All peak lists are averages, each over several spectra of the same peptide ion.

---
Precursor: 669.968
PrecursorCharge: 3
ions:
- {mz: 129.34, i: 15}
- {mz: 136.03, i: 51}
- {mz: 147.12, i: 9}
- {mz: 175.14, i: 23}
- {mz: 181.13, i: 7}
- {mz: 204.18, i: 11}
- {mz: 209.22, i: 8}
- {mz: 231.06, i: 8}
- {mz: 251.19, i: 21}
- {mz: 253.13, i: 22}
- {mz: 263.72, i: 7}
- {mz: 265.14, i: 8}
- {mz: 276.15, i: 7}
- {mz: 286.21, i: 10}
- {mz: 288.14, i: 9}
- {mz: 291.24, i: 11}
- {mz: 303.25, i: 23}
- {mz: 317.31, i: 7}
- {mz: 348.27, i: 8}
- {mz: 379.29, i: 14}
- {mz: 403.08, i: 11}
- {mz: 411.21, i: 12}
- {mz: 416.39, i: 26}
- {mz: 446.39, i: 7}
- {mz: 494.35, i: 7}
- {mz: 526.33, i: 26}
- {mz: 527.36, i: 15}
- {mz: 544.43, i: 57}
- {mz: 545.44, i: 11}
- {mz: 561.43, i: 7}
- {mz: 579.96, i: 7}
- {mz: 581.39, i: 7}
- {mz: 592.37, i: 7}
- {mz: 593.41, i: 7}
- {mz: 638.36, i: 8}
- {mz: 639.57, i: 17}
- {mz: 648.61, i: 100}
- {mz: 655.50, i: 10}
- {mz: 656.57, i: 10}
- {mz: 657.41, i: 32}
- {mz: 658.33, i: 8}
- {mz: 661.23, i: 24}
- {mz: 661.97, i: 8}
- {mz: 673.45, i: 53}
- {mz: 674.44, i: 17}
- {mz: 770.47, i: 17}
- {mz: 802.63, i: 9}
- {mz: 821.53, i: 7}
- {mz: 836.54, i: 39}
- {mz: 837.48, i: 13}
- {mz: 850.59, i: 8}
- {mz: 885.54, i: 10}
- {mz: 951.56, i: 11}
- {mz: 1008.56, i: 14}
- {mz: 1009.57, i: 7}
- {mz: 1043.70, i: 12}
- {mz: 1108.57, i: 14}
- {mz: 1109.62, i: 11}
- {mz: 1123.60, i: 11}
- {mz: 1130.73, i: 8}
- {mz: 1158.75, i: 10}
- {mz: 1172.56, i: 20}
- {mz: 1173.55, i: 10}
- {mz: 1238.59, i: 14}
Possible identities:
* LHQM(ox)MLDDGDYEQLQR, 0.85
* LHQMM(ox)LDDGDYEQLQR, 0.15
The doubt is over which residue is modified.
Modified residues: oxidation on M4; Molecular formula: C83H130N24O30S2; Order taken from the database: L1-H2
Matched peaks under the best match: y(1) = 175.14, y(2) = 303.25, y(3) = 416.39, y(4) = 544.43, y(5) = 673.45, y(6) = 836.54, y(7) = 951.56, y(8) = 1008.56, y(9) = 1123.60, y(10) = 1238.59, b(2) = 251.19, b(3) = 379.29, b(4) = 526.33, b(4)(2+) = 263.72, b(5) = 657.41, b(6) = 770.47, b(7) = 885.54, b(10) = 1172.56, y(2)-NH3 = 286.21, y(5)-H2O = 655.50, immonium Y = 136.03, y(4) 13C = 545.44, b(5) 13C = 658.33, y(5) 13C = 674.44, y(6) 13C = 837.48, y(8) 13C = 1009.57, b(10) 13C = 1173.55

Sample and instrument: Biological source: Zea mays. Dissociation method: HCD. MS2 resolution: low (0.5 m/z tolerance).